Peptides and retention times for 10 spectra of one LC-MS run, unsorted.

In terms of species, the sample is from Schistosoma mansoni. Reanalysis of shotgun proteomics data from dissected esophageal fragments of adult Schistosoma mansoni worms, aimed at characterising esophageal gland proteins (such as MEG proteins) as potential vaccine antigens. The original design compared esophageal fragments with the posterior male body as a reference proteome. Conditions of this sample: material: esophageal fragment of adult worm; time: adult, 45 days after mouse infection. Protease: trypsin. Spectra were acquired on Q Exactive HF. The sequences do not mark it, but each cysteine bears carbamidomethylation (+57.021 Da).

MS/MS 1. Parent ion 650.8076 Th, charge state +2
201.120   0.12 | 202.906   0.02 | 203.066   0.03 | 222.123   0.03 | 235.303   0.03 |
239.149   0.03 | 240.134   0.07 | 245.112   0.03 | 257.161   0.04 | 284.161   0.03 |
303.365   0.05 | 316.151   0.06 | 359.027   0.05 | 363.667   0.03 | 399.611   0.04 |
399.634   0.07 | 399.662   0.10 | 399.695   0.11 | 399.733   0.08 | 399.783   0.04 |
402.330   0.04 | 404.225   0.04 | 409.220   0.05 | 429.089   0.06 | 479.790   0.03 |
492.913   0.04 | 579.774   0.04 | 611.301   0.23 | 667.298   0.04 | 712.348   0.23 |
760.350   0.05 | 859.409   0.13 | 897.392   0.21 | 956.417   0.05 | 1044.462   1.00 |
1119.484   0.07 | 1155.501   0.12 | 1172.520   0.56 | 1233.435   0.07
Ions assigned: 409.220 -> y3 +FSR, 667.298 -> y5 +EE, 897.392 -> y7 +TE, 1044.462 -> y8 +F, 1172.520 -> y9 +Q, 257.161 -> b2 +KQ, 404.225 -> b3 +F, 1155.501 -> y9-NH3, 239.149 -> b2-H2O, 240.134 -> b2-NH3
Best hit: KQFTEEEFSR
Reliability: fairly confident
Elution time: 30.5 minutes

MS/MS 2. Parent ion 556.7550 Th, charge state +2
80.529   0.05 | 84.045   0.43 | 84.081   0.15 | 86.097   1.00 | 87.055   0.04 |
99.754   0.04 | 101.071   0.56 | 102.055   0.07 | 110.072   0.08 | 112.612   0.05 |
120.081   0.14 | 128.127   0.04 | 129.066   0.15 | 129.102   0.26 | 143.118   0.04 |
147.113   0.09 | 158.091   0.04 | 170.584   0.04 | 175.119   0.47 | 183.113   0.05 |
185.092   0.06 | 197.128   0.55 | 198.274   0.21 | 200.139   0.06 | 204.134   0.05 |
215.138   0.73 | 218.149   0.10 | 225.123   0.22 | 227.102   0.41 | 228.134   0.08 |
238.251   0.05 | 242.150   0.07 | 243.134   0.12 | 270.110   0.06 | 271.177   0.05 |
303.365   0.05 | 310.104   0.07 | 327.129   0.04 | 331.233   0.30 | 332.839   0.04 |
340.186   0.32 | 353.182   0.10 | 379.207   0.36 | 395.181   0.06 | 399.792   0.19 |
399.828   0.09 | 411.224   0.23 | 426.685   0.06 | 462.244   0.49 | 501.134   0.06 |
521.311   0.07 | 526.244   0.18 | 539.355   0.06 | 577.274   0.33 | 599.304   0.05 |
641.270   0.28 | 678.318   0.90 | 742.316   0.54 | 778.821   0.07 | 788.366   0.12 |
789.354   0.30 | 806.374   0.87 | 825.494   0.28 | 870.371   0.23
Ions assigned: 175.119 -> y1 +R, 379.207 -> y3 +GF, 526.244 -> y4 +M(ox), 641.270 -> y5 +D, 742.316 -> y6 +T, 870.371 -> y7 +Q, 243.134 -> b2 +EI, 158.091 -> y1-NH3, 462.244 -> y4-CH4SO, 577.274 -> y5-CH4SO, 678.318 -> y6-CH4SO, 806.374 -> y7-CH4SO, 426.685 -> y7-H2O^2, 225.123 -> b2-H2O, 353.182 -> b3-H2O, 102.055 -> a1, 215.138 -> a2, 84.045 -> imm(E-H2O), 86.097 -> imm(L/I), 101.071 -> imm(Q), 120.081 -> imm(F)
Best hit: EIQTDM(ox)GFR
Reliability: confident
Elution time: 31.0 minutes

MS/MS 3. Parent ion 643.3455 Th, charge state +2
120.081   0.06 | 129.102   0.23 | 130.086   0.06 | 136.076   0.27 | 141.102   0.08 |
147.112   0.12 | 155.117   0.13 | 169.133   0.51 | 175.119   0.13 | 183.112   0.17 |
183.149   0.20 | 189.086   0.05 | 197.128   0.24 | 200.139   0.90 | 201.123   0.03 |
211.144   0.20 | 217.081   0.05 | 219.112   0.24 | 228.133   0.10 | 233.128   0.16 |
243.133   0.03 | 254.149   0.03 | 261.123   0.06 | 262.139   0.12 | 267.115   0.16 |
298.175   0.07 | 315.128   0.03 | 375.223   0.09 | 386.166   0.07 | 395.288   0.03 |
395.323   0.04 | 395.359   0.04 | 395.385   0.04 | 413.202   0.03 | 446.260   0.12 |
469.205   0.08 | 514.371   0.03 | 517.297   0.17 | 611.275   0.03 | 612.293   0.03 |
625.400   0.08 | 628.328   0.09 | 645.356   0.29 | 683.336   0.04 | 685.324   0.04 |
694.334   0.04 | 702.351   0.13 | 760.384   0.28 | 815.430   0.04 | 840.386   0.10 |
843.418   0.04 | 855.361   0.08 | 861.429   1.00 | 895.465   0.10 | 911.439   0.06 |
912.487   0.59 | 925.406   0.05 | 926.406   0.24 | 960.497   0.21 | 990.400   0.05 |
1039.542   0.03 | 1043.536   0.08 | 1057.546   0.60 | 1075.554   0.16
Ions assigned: 147.112 -> y1 +K, 702.351 -> y6, 815.430 -> y7 +I, 912.487 -> y8 +P, 1075.554 -> y9 +Y, 211.144 -> b2 +LP, 129.102 -> y1-H2O, 130.086 -> y1-NH3, 685.324 -> y6-NH3, 895.465 -> y8-NH3, 183.149 -> a2, 136.076 -> imm(Y)
Best hit: LPYPINQNAQK
Reliability: confident
Elution time: 38.4 minutes

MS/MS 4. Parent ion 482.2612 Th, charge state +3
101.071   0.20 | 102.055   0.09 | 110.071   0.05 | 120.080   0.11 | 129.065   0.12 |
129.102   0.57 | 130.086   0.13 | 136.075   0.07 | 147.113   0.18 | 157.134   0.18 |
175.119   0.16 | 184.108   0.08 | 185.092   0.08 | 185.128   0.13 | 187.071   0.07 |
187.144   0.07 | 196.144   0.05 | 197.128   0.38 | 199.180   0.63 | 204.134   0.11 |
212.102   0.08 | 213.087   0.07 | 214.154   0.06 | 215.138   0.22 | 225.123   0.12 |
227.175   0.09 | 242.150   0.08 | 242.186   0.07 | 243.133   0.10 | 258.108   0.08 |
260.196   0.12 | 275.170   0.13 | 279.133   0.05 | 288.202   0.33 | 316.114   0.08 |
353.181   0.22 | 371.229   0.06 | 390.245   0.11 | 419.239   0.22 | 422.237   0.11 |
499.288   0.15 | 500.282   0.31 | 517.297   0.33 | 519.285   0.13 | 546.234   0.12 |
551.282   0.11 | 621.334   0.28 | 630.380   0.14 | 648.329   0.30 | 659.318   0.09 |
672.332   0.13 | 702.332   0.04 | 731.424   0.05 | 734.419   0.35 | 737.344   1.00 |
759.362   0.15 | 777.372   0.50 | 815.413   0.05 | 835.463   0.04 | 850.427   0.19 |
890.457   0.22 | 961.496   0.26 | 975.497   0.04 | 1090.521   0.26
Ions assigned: 147.113 -> y1 +K, 390.245 -> y3 +SR, 519.285 -> y4 +E, 648.329 -> y5 +E, 777.372 -> y6 +E, 890.457 -> y7 +L, 961.496 -> y8 +A, 243.133 -> b2 +EL, 129.102 -> y1-H2O, 130.086 -> y1-NH3, 759.362 -> y6-H2O, 225.123 -> b2-H2O, 353.181 -> b3-H2O, 102.055 -> a1, 215.138 -> a2, 101.071 -> imm(Q)
Best hit: ELQLALEEESRK
Reliability: fairly confident
Apparently also in the isolation window: ILKDEDTIEQLK (3+), giving 227.175 -> b2, 260.196 -> y2, 517.297 -> y4, 630.380 -> y5, 731.424 -> y6, 815.413 -> b7, 975.497 -> y8, 1090.521 -> y9
Elution time: 39.5 minutes

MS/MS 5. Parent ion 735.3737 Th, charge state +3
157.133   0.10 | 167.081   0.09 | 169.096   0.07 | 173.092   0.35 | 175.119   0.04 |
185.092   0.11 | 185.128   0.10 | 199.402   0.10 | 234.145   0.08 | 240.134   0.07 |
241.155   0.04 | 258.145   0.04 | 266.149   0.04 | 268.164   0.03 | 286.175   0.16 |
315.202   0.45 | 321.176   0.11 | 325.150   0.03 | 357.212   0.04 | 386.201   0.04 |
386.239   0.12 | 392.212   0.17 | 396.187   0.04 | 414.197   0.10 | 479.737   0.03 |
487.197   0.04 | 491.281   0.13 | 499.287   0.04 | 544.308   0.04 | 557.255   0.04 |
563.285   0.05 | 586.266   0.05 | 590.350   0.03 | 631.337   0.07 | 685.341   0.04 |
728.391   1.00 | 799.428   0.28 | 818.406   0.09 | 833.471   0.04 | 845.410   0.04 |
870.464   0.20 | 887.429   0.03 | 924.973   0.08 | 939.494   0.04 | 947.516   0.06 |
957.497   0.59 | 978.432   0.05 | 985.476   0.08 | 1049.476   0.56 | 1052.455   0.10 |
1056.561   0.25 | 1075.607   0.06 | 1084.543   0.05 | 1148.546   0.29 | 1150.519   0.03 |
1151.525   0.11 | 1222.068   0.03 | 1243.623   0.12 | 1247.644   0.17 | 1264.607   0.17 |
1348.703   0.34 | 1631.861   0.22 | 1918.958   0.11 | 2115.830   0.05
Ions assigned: 315.202 -> y3 +PAK, 386.239 -> y4 +A, 544.308 -> y6 +SA, 631.337 -> y7 +S, 728.391 -> y8 +P, 799.428 -> y9 +A, 870.464 -> y10 +A, 957.497 -> y11 +S, 1056.561 -> y12 +V, 563.285 -> b5, 818.406 -> b8 +PSA, 978.432 -> b9 +C, 1049.476 -> b10 +A, 1148.546 -> b11 +V, 939.494 -> y11-H2O, 685.341 -> y15-NH3^2, 499.287 -> b5-CH4SO, 1084.543 -> b11-CH4SO, 985.476 -> b21-NH3^2, 167.081 -> internal PS-H2O, 169.096 -> internal AP, 185.092 -> internal PS, 240.134 -> internal AAP, 258.145 -> internal VSA, 268.164 -> internal VVS-H2O, 286.175 -> internal VVS, 357.212 -> internal AVVS, 414.197 -> internal PSSAA, 487.197 -> internal PSACA, 586.266 -> internal PSACAV
Best hit: KLSSM(ox)PSACAVVSAAPSSAAPAK
Reliability: confident
Elution time: 36.6 minutes

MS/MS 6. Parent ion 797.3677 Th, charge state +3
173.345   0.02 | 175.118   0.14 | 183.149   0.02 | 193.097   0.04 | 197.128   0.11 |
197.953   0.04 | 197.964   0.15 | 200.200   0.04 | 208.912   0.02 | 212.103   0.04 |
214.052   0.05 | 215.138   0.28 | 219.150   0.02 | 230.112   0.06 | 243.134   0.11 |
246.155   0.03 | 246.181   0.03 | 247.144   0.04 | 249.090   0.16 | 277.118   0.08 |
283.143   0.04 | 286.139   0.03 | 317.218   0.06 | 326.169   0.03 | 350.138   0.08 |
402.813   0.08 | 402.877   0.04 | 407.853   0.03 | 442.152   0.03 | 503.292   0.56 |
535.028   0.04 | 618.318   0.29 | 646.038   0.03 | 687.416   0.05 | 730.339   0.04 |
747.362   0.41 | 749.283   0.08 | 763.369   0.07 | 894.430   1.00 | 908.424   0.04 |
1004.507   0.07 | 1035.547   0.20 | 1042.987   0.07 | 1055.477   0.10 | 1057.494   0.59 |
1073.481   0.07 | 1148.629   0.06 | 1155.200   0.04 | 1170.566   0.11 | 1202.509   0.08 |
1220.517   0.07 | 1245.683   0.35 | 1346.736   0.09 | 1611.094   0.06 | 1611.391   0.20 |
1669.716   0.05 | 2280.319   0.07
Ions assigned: 175.118 -> y1 +R, 246.155 -> y2 +A, 503.292 -> y5 +SGI, 618.318 -> y6 +D, 747.362 -> y7 +E, 894.430 -> y8 +F, 1057.494 -> y9 +Y, 1170.566 -> y10 +I, 243.134 -> b2 +EL, 1073.481 -> b9, 1220.517 -> b10 +M(ox), 730.339 -> y7-NH3, 326.169 -> b3-H2O, 1055.477 -> b9-H2O, 1202.509 -> b10-H2O, 215.138 -> a2, 212.103 -> internal TQ-H2O, 230.112 -> internal TQ, 277.118 -> internal FE
Best hit: ELTQSDRNEM(ox)IYFEDSGIAR
Reliability: confident
Elution time: 49.7 minutes

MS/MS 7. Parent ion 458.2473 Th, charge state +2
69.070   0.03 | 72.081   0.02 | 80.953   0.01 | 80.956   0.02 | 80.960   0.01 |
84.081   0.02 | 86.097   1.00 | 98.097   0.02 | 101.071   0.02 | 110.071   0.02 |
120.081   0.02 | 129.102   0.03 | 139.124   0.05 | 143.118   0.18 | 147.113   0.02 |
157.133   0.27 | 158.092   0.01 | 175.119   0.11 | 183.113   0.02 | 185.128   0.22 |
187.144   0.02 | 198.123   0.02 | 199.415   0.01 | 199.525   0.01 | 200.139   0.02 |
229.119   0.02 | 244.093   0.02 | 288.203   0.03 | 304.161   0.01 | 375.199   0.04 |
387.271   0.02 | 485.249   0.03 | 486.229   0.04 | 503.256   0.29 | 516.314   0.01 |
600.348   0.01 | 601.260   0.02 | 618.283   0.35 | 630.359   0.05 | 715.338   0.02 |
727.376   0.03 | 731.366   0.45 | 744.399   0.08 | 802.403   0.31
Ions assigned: 175.119 -> y1 +R, 304.161 -> y2 +E, 375.199 -> y3 +A, 503.256 -> y4 +Q, 618.283 -> y5 +D, 731.366 -> y6 +L, 802.403 -> y7 +A, 185.128 -> b2 +IA, 158.092 -> y1-NH3, 485.249 -> y4-H2O, 486.229 -> y4-NH3, 601.260 -> y5-NH3, 157.133 -> a2, 229.119 -> internal LD, 244.093 -> internal DQ, 86.097 -> imm(L/I), 101.071 -> imm(Q)
Best hit: IALDQAER
Reliability: confident
Elution time: 29.6 minutes

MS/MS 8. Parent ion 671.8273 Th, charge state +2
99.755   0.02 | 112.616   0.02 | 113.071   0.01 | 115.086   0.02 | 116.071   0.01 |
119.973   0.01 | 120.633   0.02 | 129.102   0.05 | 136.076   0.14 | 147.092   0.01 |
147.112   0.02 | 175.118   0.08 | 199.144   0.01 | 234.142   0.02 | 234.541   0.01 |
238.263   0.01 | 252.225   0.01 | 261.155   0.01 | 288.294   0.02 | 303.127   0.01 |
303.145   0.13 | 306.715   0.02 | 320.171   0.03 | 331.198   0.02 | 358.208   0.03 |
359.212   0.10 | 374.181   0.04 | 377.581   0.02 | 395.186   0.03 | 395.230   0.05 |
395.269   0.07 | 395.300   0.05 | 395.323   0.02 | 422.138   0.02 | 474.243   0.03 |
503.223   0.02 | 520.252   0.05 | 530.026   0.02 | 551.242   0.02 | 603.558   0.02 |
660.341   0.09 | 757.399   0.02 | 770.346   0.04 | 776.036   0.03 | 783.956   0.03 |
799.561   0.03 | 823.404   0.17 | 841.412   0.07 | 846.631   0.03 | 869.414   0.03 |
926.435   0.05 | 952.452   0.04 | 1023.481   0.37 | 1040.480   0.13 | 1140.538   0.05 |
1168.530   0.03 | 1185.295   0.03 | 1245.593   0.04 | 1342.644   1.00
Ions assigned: 175.118 -> y1 +R, 474.243 -> y4 +GNQ, 660.341 -> y6 +SV, 823.404 -> y7 +Y, 952.452 -> y8 +E, 1023.481 -> y9 +A, 320.171 -> b2 +YR, 520.252 -> b4 +AE, 770.346 -> b6 +YS, 869.414 -> b7 +V, 926.435 -> b8 +G, 1040.480 -> b9 +N, 1168.530 -> b10 +Q, 303.145 -> b2-NH3, 374.181 -> b3-NH3, 503.223 -> b4-NH3, 1140.538 -> a10, 1342.644 -> parent, 136.076 -> imm(Y)
Best hit: YRAEYSVGNQR
Reliability: confident
Elution time: 25.0 minutes

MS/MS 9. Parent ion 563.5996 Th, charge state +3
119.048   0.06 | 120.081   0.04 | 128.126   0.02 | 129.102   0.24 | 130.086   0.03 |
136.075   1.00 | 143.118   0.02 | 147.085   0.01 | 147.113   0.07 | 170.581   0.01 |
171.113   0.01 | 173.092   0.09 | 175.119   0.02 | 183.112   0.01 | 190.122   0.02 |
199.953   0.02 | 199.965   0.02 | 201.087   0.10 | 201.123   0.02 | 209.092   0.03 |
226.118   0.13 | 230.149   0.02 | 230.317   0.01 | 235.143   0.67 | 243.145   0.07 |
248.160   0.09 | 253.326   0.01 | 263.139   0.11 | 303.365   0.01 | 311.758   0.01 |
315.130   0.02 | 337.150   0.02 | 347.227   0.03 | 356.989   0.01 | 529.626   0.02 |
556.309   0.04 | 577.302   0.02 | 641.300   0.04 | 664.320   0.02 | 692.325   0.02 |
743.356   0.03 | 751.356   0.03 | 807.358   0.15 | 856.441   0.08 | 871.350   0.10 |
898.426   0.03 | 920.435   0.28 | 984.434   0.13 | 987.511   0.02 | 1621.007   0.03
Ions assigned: 147.113 -> y1 +K, 248.160 -> y2 +T, 347.227 -> y3 +V, 641.300 -> y5 +M(ox)M(ox), 871.350 -> y7 +DD, 984.434 -> y8 +L, 263.139 -> b2 +YV, 129.102 -> y1-H2O, 130.086 -> y1-NH3, 230.149 -> y2-H2O, 577.302 -> y5-CH4SO, 692.325 -> y6-CH4SO, 807.358 -> y7-CH4SO, 920.435 -> y8-CH4SO, 235.143 -> a2, 143.118 -> internal VA-CO, 171.113 -> internal VA, 173.092 -> internal AE-CO, 183.112 -> internal VT-H2O, 201.087 -> internal AE, 201.123 -> internal VT, 243.145 -> internal NK, 315.130 -> internal AEN, 136.075 -> imm(Y)
Best hit: YVAENKLDDM(ox)M(ox)VTK
Reliability: confident
Elution time: 29.8 minutes

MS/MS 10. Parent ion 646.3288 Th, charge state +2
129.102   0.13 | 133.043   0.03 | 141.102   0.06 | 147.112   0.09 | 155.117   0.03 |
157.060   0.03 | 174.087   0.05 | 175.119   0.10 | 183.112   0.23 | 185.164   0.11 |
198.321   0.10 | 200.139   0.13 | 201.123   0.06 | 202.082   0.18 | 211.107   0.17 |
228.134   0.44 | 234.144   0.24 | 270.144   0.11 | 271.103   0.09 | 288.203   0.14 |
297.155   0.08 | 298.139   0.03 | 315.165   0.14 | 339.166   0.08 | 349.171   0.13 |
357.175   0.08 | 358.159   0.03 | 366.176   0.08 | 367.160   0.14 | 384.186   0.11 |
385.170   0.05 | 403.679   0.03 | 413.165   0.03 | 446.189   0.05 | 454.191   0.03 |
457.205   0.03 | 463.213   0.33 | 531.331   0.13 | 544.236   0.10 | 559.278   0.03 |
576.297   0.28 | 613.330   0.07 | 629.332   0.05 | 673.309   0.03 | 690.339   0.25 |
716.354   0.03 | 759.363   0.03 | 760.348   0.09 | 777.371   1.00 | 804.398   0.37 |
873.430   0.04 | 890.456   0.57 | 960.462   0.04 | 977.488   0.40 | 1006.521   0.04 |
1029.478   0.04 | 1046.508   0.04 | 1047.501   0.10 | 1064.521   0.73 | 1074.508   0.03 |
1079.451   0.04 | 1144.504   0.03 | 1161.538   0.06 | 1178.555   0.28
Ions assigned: 147.112 -> y1 +K, 234.144 -> y2 +S, 349.171 -> y3 +D, 463.213 -> y4 +N, 576.297 -> y5 +L, 690.339 -> y6 +N, 777.371 -> y7 +S, 890.456 -> y8 +L, 977.488 -> y9 +S, 1064.521 -> y10 +S, 1178.555 -> y11 +N, 228.134 -> b2 +IN, 315.165 -> b3 +S, 716.354 -> b7, 129.102 -> y1-H2O, 446.189 -> y4-NH3, 673.309 -> y6-NH3, 759.363 -> y7-H2O, 760.348 -> y7-NH3, 873.430 -> y8-NH3, 960.462 -> y9-NH3, 1046.508 -> y10-H2O, 1047.501 -> y10-NH3, 1161.538 -> y11-NH3, 211.107 -> b2-NH3, 297.155 -> b3-H2O, 298.139 -> b3-NH3, 384.186 -> b4-H2O, 385.170 -> b4-NH3, 200.139 -> a2, 174.087 -> internal NS-CO, 183.112 -> internal SL-H2O, 201.123 -> internal SL, 202.082 -> internal NS, 457.205 -> internal NLND
Best hit: INSSLSNLNDSK
Reliability: confident
Elution time: 32.5 minutes